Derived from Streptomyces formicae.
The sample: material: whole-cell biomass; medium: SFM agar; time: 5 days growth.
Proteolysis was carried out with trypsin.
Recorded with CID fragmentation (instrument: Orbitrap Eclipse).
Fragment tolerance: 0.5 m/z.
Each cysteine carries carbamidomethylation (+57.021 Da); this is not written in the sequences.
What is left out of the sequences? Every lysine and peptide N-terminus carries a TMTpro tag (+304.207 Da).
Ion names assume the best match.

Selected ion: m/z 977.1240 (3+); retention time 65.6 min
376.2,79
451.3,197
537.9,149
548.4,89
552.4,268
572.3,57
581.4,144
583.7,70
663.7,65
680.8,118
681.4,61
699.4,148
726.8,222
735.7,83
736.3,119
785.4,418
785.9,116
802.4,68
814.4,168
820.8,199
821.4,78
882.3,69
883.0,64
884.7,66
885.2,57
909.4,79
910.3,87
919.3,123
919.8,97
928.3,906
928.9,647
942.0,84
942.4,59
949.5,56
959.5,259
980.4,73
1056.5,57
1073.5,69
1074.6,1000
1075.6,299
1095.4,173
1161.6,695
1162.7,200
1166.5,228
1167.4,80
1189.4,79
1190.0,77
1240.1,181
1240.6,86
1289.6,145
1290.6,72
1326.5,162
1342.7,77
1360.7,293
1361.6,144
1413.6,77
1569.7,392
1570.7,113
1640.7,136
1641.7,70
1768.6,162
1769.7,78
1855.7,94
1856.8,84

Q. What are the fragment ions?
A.
m/z 451.3: y1 +K
m/z 552.4: y2 +T
m/z 699.4: y3 +F
m/z 814.4: y4 +D
m/z 1074.6: y6 +PY
m/z 537.9: y6^2
m/z 1161.6: y7 +S
m/z 581.4: y7^2
m/z 1289.6: y8 +Q
m/z 1360.7: y9 +A
m/z 680.8: y9^2
m/z 802.4: y12^2 +SGV
m/z 882.3: y13^2 +C
m/z 376.2: b1 +A
m/z 909.4: b7
m/z 980.4: b8 +A
m/z 1095.4: b9 +D
m/z 548.4: b9^2
m/z 1166.5: b10 +A
m/z 583.7: b10^2
m/z 1326.5: b11 +C
m/z 663.7: b11^2
m/z 1413.6: b12 +S
m/z 736.3: b13^2 +G
m/z 1569.7: b14 +V
m/z 785.4: b14^2
m/z 1640.7: b15 +A
m/z 820.8: b15^2
m/z 1768.6: b16 +Q
m/z 884.7: b16^2
m/z 1855.7: b17 +S
m/z 928.3: b17^2
m/z 1189.4: b21^2
m/z 1240.1: b22^2 +T
m/z 959.5: y5-H2O
m/z 1056.5: y6-H2O
m/z 1342.7: y9-H2O
m/z 726.8: b13-H2O^2
m/z 919.3: b17-H2O^2
m/z 1075.6: y6+i
m/z 1162.7: y7+i
m/z 1167.4: b10+i
m/z 1290.6: y8+i
m/z 1361.6: y9+i
m/z 1570.7: b14+i
m/z 1641.7: b15+i
m/z 1769.7: b16+i
m/z 1856.8: b17+i

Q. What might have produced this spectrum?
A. ACGSGGDADACSGVAQSPYDFTK (prob. 99%)

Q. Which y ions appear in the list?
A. y1, y2, y3, y4, y6, y7, y8, y9, y12 and y13.

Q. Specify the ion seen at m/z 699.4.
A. Peak at m/z 699.4, assigned y3: the last 3 residues (FTK), charge 1+.

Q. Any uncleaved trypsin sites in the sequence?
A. The peptide contains none.

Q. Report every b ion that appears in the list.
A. b1, b7, b8, b9, b10, b11, b12, b13, b14, b15, b16, b17, b21 and b22.